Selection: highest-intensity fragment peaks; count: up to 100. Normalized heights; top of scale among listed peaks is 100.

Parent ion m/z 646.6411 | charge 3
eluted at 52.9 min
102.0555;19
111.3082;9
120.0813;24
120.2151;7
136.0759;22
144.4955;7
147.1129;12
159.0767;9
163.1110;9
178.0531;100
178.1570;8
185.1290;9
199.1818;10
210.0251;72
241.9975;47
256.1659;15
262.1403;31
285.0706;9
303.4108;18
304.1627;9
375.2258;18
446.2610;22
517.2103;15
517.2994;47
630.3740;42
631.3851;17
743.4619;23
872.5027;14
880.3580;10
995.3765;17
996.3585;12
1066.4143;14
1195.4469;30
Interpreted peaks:
* 517.2994 = y5+
* 630.3740 = y6+
* 262.1403 = y2+
* 1195.4469 = b10+
* 120.0813 = Imm-F
* 743.4619 = y7+
* 136.0759 = Imm-Y
* 446.2610 = y4+
* 102.0555 = Imm-E
* 375.2258 = y3+
* 995.3765 = b8+
* 256.1659 = int LAA
* 517.2103 = b4+
* 872.5027 = y8+
* 1066.4143 = b9+
* 147.1129 = y1+
* 880.3580 = b7+
* 185.1290 = int LA
Sequence: YSHETFDDAEILAALDK (secure, 99%)
Modifications: none
Elemental formula: C86H128N20O31
Error: -2.0 ppm
Cleavages seen: 11 of 16
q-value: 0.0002
Observed mass: 1936.901 Da
Order not shown by the fragments: Y1-E4, T5-D7

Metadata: The proteins had been digested by trypsin. The fragmentation method was HCD, and the measurements were made on Q Exactive.